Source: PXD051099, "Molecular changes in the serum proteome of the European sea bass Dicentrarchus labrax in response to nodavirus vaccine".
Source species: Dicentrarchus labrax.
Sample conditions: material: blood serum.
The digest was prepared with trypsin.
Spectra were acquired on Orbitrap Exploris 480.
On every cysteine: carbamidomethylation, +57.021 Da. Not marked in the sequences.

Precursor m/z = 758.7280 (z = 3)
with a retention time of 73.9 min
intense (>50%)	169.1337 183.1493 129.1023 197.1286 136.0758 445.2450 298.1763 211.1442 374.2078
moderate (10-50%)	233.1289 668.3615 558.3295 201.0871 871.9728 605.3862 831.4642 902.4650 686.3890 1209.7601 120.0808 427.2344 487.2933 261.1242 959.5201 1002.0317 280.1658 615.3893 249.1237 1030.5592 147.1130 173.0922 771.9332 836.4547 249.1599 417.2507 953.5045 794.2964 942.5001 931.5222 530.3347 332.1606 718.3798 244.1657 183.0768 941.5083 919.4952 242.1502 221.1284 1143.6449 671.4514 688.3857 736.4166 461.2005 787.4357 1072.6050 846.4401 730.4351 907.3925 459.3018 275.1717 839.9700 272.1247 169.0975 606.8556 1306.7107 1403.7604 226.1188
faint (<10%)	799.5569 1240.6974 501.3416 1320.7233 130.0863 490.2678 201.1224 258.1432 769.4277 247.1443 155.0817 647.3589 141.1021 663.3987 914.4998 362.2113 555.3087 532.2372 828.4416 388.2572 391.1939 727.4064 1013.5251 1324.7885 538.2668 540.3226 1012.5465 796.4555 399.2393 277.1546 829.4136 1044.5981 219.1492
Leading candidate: EAAPYAEAM[+15.9949]DPEALKAVLLQK [0.99]
Mods: oxidation on M9 | Elemental formula: C101H164N24O33S | Mass error: +0.4 ppm | Explained intensity: 29% | Cleavages seen: 14 of 20 | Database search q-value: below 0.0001 | Observed mass: 2273.162 Da | Stretches of unproven order: E1-A2, P11-K15, A16-V17
Fragment matches:
* 129.10 = y1-H2O
* 130.09 = y1-NH3
* 136.08 = imm. Y
* 147.11 = y1
* 173.09 = a2
* 183.08 = b2-H2O
* 201.09 = b2
* 258.14 = y2-NH3
* 272.12 = b3
* 275.17 = y2
* 332.16 = internal-APY
* 388.26 = y3
* 461.20 = internal-PYAE
* 501.34 = y4
* 532.24 = b5
* 605.39 = y11 2+
* 668.36 = y18 3+
* 671.45 = y6
* 727.41 = y13-H2O 2+
* 736.42 = y13 2+
* 771.93 = y14 2+
* 836.45 = y15 2+
* 839.97 = y16-CH4SO 2+
* 871.97 = y16 2+
* 953.50 = y17 2+
* 1002.03 = y18 2+
* 1209.76 = y11
* 1324.79 = y12